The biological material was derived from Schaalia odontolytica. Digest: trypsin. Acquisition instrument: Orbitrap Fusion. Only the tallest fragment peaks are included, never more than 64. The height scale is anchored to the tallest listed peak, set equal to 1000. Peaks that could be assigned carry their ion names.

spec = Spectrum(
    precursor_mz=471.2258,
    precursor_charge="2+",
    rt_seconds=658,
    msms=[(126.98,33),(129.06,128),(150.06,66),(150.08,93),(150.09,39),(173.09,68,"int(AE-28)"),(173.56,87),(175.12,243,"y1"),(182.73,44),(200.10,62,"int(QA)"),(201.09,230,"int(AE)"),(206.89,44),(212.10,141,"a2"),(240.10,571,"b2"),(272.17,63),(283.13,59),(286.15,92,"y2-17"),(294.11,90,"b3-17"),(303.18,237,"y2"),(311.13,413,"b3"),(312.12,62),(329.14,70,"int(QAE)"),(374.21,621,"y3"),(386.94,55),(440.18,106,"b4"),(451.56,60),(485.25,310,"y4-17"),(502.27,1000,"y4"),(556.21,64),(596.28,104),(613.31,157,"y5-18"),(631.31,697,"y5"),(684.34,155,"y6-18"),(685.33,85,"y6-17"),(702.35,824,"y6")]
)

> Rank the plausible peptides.
(-17.03)-QQAEQAQR
Probability correct: 99%